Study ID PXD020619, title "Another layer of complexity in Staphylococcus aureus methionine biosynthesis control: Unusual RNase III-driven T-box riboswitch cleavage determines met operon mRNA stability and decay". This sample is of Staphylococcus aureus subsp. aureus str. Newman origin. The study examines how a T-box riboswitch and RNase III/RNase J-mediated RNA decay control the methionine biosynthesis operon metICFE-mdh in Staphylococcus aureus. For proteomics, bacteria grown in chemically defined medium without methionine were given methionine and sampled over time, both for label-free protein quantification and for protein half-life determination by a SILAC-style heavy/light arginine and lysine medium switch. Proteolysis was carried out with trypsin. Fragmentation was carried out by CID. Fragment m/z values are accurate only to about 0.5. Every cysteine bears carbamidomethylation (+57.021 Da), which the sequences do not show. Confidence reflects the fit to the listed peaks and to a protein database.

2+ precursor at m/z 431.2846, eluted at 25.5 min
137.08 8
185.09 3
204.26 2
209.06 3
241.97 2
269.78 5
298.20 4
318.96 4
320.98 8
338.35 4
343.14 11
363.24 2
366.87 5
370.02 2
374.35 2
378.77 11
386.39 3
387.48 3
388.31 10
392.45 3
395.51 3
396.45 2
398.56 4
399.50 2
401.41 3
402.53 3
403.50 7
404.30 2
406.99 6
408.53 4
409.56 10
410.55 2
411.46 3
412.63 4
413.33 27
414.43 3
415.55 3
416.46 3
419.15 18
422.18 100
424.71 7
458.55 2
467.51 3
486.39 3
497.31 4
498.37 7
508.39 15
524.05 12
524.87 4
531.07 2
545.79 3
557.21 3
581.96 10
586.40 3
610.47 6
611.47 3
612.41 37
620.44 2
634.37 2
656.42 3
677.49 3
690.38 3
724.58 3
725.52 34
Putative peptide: K(+8)LNSIIR(+10)
Conf.: 0.99
Lower-ranked matches: none
Mods: a heavy SILAC label on K1 and a heavy SILAC label on R7
Calculated monoisotopic mass: 860.5563 Da
Share of listed intensity explained: 40%
Species: Staphylococcus aureus
Residues the ladder does not order: none
Assignments:
185.09 y1
298.20 y2
411.46 y3
422.18 parent-H2O++
498.37 y4
612.41 y5
677.49 b6
725.52 y6